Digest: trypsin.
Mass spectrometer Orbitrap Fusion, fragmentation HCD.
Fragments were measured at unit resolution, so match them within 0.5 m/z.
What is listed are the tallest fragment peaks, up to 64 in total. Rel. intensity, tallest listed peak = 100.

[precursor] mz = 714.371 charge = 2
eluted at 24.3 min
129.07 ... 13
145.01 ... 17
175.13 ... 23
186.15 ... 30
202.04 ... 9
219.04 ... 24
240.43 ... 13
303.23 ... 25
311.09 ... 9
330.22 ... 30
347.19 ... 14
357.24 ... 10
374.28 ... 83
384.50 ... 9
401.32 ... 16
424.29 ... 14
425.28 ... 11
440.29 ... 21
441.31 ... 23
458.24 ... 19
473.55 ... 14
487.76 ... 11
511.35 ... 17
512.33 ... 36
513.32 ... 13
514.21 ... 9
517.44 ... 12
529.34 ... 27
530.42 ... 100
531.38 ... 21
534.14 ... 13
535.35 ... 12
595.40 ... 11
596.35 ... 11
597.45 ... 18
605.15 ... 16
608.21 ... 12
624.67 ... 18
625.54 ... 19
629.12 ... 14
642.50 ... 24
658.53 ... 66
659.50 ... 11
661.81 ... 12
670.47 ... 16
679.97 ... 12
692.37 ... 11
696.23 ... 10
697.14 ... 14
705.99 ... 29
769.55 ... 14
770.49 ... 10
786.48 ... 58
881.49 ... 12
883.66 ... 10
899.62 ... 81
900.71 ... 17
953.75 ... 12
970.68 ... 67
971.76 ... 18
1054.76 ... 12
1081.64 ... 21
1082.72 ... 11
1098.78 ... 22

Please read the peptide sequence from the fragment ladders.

Taking the precursor at m/z 714.371 with its charge of 2+, we get a neutral mass of 1426.727 Da.

The y-ion series, read from the C-terminus, with a start of 19.018 (water plus a proton):
y1 175.13: +156.11 = R
y2 303.23: +128.10 = K/Q
y3 374.28: +71.05 = A
y ion 530.42: +156.14 = a gap that may be R, or G + V (this step gives no order)
y ion 658.53: +128.11 = K/Q
y ion 786.48: +127.95 = K/Q
y ion 899.62: +113.14 = L/I
y ion 970.68: +71.06 = A
y ion 1098.78: +128.10 = K/Q
Gap between the last y ion and the whole peptide (MH+): 328.95 = a stretch of undetermined residues

In the b series, reading runs from the N-terminus and begins at a proton (1.007):
b2 145.01: +144.00 = a gap that may be G + S (this step gives no order)
b3 202.04: +57.03 = G
b4 330.22: +128.18 = K/Q
b5 458.24: +128.02 = K/Q
b6 529.34: +71.10 = A
b ion 1054.76: +525.42 = a stretch of undetermined residues
From the final b ion to the whole peptide (MH+ minus water): 354.96 = a stretch of undetermined residues

The steps fix <gap 144.00>G(K/Q)(K/Q)AL(K/Q)(K/Q)<gap 156.14>A(K/Q)R, where a mass stands for residues that they leave open. L = Leu or Ile.

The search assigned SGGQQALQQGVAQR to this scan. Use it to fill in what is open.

The gap of 144.00 is SG, calculated 144.053.
The gap of 156.14 is GV, calculated 156.090.
Peptide mass: 1426.728 Da (calculated).

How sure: firm, 99%
Ion assignments: b2 (145.01), y1 (175.13), b3 (202.04), y2 (303.23), b4 (330.22), y3-17 (357.24), y3 (374.28), b5-18 (440.29), b5-17 (441.31), b5 (458.24), b6-18 (511.35), b6-17 or y5-18 (512.33), b6 (529.34), y5 (530.42), y5 13C (531.38), b7 or y12^2+ (642.50), y6 (658.53), y6 13C (659.50), y7 (786.48), b9-17 (881.49), y8 (899.62), y8 13C (900.71), y9 (970.68), y9 13C (971.76), b11 (1054.76), y10-17 (1081.64), y10-17 13C (1082.72), y10 (1098.78)